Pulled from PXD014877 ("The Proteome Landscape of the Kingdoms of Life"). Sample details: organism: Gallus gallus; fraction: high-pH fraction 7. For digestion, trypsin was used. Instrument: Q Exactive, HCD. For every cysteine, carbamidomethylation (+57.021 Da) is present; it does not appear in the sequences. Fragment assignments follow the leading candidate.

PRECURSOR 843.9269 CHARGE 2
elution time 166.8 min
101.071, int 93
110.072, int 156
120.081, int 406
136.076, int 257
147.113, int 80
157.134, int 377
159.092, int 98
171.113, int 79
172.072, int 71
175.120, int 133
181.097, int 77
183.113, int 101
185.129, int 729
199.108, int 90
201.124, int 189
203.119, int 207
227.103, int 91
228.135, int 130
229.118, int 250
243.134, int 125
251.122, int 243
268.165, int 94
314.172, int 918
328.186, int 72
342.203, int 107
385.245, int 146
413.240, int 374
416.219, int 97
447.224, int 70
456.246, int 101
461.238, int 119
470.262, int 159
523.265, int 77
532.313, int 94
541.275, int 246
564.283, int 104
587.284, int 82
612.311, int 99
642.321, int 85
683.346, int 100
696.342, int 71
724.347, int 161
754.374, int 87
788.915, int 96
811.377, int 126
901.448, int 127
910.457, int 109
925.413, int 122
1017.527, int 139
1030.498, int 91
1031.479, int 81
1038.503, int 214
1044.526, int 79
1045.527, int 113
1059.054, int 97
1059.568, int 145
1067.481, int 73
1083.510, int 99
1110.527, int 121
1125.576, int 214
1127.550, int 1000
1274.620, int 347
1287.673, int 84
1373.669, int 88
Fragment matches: y5 541.275, y6 612.311, y7 683.346, y9 901.448, y10 1030.498, y11 1127.550, y11^2 564.283, y12 1274.620, b2 185.129, b3 314.172, b4 413.240, b12^2 642.321, y5-H2O 523.265, y11-NH3 1110.527, a2 157.134, a4 385.245, internal PE-CO 199.108, internal EV-CO 201.124, internal PE 227.103, internal NL 228.135, internal EV 229.118, internal LE 243.134, internal LEV 342.203, internal PEFAAA 587.284, Imm-H 110.072, Imm-F 120.081
Peptide matches:
1. ALEVFPEFAAAHSNLA, probability 99%
Molecular formula: C78H115N19O23
Backbone bonds with an ion: 10 of 15
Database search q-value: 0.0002
Measured neutral mass: 1685.839 Da
Residues whose order the peaks leave open: A1-L2, F8-A9, S13-A16